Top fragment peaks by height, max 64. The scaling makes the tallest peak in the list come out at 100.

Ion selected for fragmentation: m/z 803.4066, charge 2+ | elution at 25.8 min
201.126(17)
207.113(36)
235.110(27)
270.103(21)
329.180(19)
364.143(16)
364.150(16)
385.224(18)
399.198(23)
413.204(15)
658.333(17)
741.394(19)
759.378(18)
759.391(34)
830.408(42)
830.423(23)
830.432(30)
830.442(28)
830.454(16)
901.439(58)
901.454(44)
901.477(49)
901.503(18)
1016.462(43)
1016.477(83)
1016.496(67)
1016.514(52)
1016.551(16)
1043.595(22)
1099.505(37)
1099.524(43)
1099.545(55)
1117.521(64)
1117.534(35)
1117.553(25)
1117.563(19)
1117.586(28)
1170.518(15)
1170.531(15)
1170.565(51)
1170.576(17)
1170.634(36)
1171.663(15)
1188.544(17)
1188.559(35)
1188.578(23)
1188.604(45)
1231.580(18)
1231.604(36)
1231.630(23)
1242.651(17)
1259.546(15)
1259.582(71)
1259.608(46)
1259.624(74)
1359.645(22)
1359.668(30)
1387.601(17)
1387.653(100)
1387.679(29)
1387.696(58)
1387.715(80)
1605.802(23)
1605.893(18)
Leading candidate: DLRSWTAADTAAQIS [90%]
Modifications: none; Formula: C68H108N20O25; Monoisotopic mass: 1604.7794 Da; Bonds covered: 10 of 14; Protein match: HLA class I histocompatibility antigen, alpha chain G (HLA-G, P17693); Precursor neutral mass: 1604.799 Da
Fragment assignments:
201.13 → a(2)
329.18 → y(3)-H2O
385.22 → b(3)
658.33 → b(5)
759.38 → b(6)
830.41 → y(9)-NH3
830.42 → b(7)
901.45 → b(8)
1016.48 → b(9)
1099.52 → b(10)-H2O
1117.52 → b(10)
1170.57 → b(11)-H2O
1188.56 → b(11)
1231.60 → a(12)
1259.61 → b(12)
1359.67 → y(13)-H2O
1387.65 → b(13)
1605.80 → parent

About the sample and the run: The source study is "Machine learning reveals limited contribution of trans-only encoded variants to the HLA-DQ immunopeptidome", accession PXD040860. Sample organism: Homo sapiens. Experimental condition: run type: fraction series; strain: IHW09075; material: HLA-homozygous B lymphoblastoid cells; medium: RPMI with 15% fetal bovine serum and sodium pyruvate; extract: HLA-DQ-bound peptides (SPVL3 antibody affinity eluate); fraction: RP-HPLC fraction 21. Protease treatment was omitted before the peptides were measured. Instrument for these spectra: TripleTOF 5600.